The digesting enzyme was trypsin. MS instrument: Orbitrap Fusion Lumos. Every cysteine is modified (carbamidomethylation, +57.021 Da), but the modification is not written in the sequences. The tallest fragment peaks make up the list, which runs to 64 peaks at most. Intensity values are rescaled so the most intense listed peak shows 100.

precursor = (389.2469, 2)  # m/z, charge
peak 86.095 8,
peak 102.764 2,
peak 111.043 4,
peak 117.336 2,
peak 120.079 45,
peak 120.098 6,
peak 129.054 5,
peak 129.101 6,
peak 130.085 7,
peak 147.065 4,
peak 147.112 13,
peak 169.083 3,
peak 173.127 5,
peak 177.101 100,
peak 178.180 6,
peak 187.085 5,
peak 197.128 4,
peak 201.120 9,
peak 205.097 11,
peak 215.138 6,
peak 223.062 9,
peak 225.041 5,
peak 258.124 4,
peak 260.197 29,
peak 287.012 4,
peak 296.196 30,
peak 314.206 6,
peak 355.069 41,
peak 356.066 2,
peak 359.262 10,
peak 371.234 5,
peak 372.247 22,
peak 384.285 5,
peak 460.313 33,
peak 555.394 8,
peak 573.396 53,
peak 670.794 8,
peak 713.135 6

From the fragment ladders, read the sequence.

The precursor ion (m/z 389.2469, charge 2+) has a neutral mass of 776.479 Da.

The y series is read from the C-terminus and starts from water plus a proton (19.018):
y1 147.112: +128.094 = K
y2 260.197: +113.085 = L/I
y3 359.262: +99.065 = V
y4 460.313: +101.051 = T
y5 573.396: +113.083 = L/I
Subtracting the last y ion from MH+: 204.09 = a gap, perhaps F + G

Reading, N- to C-terminus: [204.09]LTVLK (unresolved stretches are given as masses). L is written for L/I.

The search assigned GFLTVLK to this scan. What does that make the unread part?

204.09: GF, 204.090 by calculation
Whole peptide: calculated 776.480 Da, measured 776.479.

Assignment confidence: 98%
Marked peaks: 86.10 is imm L/I; 120.08 is imm F; 129.10 is y(1)-H2O+; 130.09 is y(1)-NH3+; 147.11 is y(1)+; 177.10 is a(2)+; 187.09 is b(2)-H2O+; 197.13 is internal LT-H2O; 205.10 is b(2)+; 215.14 is internal LT; 260.20 is y(2)+; 296.20 is internal LTV-H2O; 314.21 is internal LTV; 359.26 is y(3)+; 460.31 is y(4)+; 573.40 is y(5)+